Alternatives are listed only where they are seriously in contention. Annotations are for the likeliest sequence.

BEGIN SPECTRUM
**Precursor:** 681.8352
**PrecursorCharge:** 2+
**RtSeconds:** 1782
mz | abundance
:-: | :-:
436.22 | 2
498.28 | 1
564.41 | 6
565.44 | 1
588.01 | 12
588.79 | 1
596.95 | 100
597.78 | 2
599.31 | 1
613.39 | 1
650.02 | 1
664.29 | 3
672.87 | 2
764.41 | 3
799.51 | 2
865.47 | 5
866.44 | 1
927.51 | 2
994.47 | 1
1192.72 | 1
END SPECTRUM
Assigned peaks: 436.22 [y3], 498.28 [b5], 564.41 [y4], 565.44 [y4 M+1], 588.01 [y10-H2O²⁺], 596.95 [y10²⁺], 599.31 [b6], 764.41 [y6], 865.47 [y7], 866.44 [y7 M+1], 927.51 [b9]
Potential peptides:
  GIPTETSIQNM(+15.99)R (very high)
Modified residues: oxidation on M11 | Chemical formula: C55H95N17O21S | Theoretical neutral mass: 1361.6609 Da | Precursor error: -3.7 ppm | Intensity explained: 91% | Cleavages seen: 5 of 11 | Species: Haloferax volcanii

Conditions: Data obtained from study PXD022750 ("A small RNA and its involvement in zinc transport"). Sample from Haloferax volcanii. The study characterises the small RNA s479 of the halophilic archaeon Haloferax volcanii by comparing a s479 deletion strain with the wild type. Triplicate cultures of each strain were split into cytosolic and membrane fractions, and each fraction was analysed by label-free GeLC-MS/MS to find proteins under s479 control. Recorded for this sample: strain: H66; genotype: wild type; material: cells; extract: cytosolic fraction; medium: Hv-Ca medium with uracil; time: exponential phase (OD650 0.6-0.74). Digestion of the proteins employed trypsin. The peptide ions were fragmented by CID; the mass spectrometer was LTQ Orbitrap Velos. MS2 resolution: low (0.5 m/z tolerance).